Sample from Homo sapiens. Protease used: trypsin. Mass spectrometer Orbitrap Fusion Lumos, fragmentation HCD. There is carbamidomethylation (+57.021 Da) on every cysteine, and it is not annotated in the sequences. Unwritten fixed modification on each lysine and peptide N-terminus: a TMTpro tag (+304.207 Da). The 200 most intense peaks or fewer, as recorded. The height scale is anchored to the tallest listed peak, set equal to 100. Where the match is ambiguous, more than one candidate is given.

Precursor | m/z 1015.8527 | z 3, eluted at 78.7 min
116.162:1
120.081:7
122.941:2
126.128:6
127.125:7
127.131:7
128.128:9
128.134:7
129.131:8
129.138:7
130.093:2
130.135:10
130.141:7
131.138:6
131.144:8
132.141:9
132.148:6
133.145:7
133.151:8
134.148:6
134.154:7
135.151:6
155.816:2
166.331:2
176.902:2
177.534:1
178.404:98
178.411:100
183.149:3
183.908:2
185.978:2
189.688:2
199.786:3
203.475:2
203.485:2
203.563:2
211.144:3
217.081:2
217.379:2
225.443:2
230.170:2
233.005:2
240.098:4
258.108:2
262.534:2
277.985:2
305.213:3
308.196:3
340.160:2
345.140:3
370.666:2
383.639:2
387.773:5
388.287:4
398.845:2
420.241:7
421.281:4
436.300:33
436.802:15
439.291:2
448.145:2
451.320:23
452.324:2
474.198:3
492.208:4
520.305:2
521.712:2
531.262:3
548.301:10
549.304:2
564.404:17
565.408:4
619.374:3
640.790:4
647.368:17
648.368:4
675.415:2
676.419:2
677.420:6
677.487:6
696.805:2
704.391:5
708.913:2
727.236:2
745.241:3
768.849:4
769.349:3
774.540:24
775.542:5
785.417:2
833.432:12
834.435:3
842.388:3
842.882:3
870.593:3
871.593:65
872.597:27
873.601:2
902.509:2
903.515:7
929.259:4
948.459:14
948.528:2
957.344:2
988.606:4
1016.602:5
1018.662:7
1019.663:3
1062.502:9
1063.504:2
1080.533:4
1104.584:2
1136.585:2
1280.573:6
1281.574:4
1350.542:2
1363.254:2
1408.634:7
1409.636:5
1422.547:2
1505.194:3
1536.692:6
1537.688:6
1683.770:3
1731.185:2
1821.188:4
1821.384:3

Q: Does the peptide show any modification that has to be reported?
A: Yes. Modification(s): dioxidation on W8.

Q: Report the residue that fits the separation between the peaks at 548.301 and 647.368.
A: Here the gap is 99.067, a match for valine (V) with its residue mass of 99.068.

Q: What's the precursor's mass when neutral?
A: 3044.536 Da, where the mass equals 3 times (m/z − 1.00728).

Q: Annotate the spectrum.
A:
| m/z | ion |
|---|---|
| 451.320 | y1 +K |
| 564.404 | y2 +L |
| 677.487 | y3 +L |
| 774.540 | y4 +P |
| 387.773 | y4²⁺ |
| 871.593 | y5 +P |
| 436.300 | y5²⁺ |
| 1018.662 | y6 +F |
| 420.241 | b1 +D |
| 548.301 | b2 +Q |
| 647.368 | b3 +V |
| 704.391 | b4 +G |
| 833.432 | b5 +E |
| 948.459 | b6 +D |
| 1062.502 | b7 +N |
| 1280.573 | b8 +W[Dioxidation] |
| 1408.634 | b9 +Q |
| 1536.692 | b10 +Q |
| 1683.770 | b11 +F |
| 520.305 | a2 |
| 619.374 | a3 |
| 183.149 | internal PL-CO |
| 211.144 | internal PL |
| 217.081 | internal SE |
| 240.098 | internal EQ-H2O |
| 258.108 | internal EQ |
| 308.196 | internal PPL |
| 345.140 | internal SEQ |
| 421.281 | internal PPLL |
| 448.145 | internal DNW[Dioxidation] |
| 492.208 | internal QFSE |
| 120.081 | imm. F |
| 305.213 | tag ion |
| 126.128 | reporter ion |
| 127.125 | reporter ion |
| 127.131 | reporter ion |
| 128.128 | reporter ion |
| 128.134 | reporter ion |
| 129.131 | reporter ion |
| 129.138 | reporter ion |
| 130.135 | reporter ion |
| 130.141 | reporter ion |
| 131.138 | reporter ion |
| 131.144 | reporter ion |
| 132.141 | reporter ion |
| 132.148 | reporter ion |
| 133.145 | reporter ion |
| 133.151 | reporter ion |
| 134.148 | reporter ion |
| 134.154 | reporter ion |
| 135.151 | reporter ion |
| 436.802 | y5²⁺ 13C |
| 452.324 | y1 13C |
| 549.304 | b2 13C |
| 565.408 | y2 13C |
| 648.368 | b3 13C |
| 775.542 | y4 13C |
| 834.435 | b5 13C |
| 872.597 | y5 13C |
| 873.601 | y5 13C2 |
| 1019.663 | y6 13C |
| 1063.504 | b7 13C |
| 1281.574 | b8 13C |
| 1409.636 | b9 13C |
| 1537.688 | b10 13C |

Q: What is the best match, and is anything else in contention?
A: DQVGEDNW[Dioxidation]QQFSEQFPPLLK (90%)

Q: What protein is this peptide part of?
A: Transportin-2 (TNPO2, O14787), residues 869 to 888.

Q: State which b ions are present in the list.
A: b1, b2, b3, b4, b5, b6, b7, b8, b9, b10 and b11.

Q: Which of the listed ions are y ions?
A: y1, y2, y3, y4, y5 and y6.